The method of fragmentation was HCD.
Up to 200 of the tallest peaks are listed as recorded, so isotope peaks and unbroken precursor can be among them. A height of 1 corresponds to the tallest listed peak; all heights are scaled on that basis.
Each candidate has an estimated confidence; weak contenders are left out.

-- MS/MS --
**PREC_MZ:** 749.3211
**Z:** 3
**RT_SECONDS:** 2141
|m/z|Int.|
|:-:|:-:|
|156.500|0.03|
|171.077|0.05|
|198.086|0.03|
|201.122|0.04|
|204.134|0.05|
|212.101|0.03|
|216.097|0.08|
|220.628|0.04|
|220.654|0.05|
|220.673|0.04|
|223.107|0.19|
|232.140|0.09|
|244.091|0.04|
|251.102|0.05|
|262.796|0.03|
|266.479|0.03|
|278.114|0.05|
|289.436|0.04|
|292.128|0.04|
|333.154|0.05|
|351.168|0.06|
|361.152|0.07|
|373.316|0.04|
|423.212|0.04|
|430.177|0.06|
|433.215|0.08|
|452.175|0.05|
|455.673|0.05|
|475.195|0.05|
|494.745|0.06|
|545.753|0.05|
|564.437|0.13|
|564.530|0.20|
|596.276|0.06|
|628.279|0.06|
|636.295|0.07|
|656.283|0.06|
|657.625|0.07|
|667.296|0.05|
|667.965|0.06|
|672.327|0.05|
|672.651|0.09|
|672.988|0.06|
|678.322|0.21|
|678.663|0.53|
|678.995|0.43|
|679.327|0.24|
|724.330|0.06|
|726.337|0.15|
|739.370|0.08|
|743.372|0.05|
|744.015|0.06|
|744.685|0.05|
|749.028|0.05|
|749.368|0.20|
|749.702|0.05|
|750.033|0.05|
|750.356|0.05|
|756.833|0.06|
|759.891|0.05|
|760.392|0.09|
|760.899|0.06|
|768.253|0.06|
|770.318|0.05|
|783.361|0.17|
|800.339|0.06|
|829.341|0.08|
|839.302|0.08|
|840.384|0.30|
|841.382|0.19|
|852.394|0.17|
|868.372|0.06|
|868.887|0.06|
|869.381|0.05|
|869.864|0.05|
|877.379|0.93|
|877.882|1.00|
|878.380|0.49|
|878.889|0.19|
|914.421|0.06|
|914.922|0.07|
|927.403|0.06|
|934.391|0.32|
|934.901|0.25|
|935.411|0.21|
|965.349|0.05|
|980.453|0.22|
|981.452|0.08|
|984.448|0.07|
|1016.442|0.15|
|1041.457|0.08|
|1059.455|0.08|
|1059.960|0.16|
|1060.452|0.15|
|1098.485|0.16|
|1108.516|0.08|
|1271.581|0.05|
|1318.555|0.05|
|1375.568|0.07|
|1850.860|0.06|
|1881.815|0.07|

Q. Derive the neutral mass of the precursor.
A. Subtract 1.00728 from the m/z and multiply the result by 3: 2244.941 Da.

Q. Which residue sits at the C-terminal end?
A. Lysine, K.

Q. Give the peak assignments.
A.
* 204.134 = y2+ +GK
* 726.337 = y7+
* 783.361 = y8+ +G
* 840.384 = y9+ +G
* 927.403 = y10+ +S
* 984.448 = y11+ +G
* 1041.457 = y12+ +G
* 1098.485 = y13+ +G
* 1318.555 = y15+ +GY
* 1375.568 = y16+ +G
* 756.833 = y17++ +H
* 800.339 = y18++ +S
* 877.379 = y20++ +PG
* 934.391 = y21++ +N
* 1059.455 = y23++ +SY
* 216.097 = b3+ +GAS
* 868.372 = y20-H2O++
* 198.086 = b3-H2O+
* 361.152 = b4-H2O+
* 475.195 = b5-H2O+
* 278.114 = internal-GGY
* 841.382 = y9+ 13C
* 877.882 = y20++ 13C
* 878.380 = y20++ 13C2
* 878.889 = y20++ 13C3
* 934.901 = y21++ 13C
* 935.411 = y21++ 13C2
* 1059.960 = y23++ 13C

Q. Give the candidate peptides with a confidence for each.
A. GASYNPGSHGGYGGGSGGGSSYQGK, firm, 99%

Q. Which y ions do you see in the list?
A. y2, y7, y8, y9, y10, y11, y12, y13, y15, y16, y17, y18, y20, y21 and y23.

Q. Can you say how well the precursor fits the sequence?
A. The calculated m/z is 749.3213, so the error is -0.3 ppm.

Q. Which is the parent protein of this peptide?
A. Interleukin enhancer-binding factor 3 (ILF3, Q12906), residues 825 to 849.